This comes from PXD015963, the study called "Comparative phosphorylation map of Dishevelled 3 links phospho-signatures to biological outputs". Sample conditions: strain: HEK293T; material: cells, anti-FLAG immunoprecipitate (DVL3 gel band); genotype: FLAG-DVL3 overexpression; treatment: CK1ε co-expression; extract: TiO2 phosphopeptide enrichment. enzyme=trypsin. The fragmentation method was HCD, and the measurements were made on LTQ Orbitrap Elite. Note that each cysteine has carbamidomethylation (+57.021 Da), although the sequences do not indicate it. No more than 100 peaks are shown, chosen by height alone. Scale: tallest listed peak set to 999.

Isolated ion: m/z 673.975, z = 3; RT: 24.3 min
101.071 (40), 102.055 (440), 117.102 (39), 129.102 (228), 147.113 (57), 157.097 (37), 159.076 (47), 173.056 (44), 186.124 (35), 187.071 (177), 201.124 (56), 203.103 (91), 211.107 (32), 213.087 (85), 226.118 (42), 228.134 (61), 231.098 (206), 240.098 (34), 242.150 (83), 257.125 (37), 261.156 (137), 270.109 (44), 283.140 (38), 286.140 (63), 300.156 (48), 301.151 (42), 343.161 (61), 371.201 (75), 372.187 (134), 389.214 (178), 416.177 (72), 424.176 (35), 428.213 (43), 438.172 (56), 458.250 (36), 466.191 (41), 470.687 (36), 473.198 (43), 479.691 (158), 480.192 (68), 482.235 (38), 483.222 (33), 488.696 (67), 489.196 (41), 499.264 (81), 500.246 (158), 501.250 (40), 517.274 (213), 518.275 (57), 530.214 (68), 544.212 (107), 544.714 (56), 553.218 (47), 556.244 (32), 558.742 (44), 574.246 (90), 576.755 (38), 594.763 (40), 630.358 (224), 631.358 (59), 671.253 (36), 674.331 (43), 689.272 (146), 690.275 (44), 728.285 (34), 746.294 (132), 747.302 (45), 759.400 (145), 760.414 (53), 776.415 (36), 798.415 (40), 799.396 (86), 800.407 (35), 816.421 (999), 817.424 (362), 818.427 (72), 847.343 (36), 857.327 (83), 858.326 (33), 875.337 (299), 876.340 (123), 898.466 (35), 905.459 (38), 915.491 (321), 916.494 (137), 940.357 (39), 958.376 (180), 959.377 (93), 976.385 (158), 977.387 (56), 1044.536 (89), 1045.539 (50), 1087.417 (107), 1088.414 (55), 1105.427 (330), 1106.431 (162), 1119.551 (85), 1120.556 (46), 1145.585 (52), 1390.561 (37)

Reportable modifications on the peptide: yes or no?
No, none to report.

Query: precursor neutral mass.
Applying (m/z − 1.00728) × 3 yields 2018.903 Da.

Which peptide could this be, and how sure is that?
DGKDGTDGETEVGEIQQNK
How sure: 99%

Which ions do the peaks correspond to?
816.421	y7
102.055	imm E
817.424	y7 iso1
1105.427	b11
915.491	y8
875.337	b9
129.102	y1-18
630.358	y5
517.274	y4
231.098	int ET
958.376	b10-18
389.214	y3
187.071	int GE
1106.431	b11 iso1
479.691	b10-18^2
976.385	b10
500.246	y4-17
689.272	b7
759.400	y6
261.156	y2
916.494	y8 iso1
372.187	y3-17
746.294	b8
876.340	b9 iso1
1087.417	b11-18
544.212	b11-18^2
959.377	b10-18 iso1
203.103	int ET-28
574.246	b6
1044.536	y9
799.396	y7-17
213.087	int ET-18
242.150	int IQ
857.327	b9-18
499.264	y4-18
371.201	y6-18^2
416.177	b4
818.427	y7 iso2
480.192	b10-18^2 iso1
488.696	b10^2
286.140	int EVG
631.358	y5 iso1
518.275	y4 iso1
147.113	y1
438.172	b9^2
977.387	b10 iso1
544.714	b11-18^2 iso1
1088.414	b11-18 iso1
1145.585	y10
1045.539	y9 iso1
300.156	int GEI
159.076	int GT
553.218	b11^2
747.302	b8 iso1
690.275	b7 iso1
173.056	b2
428.213	int GEIQ
473.198	b5
301.151	b3
489.196	b10^2 iso1
798.415	y7-18
501.250	y4-17 iso1
101.071	imm Q
283.140	b3-18
157.097	int VG
1390.561	b14
257.125	int QQ
458.250	y8^2
847.343	a9
800.407	y7-17 iso1
186.124	int GK
898.466	y8-17
728.285	b8-18
858.326	b9-18 iso1

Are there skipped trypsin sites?
Missed cleavage count: 1; located after K3.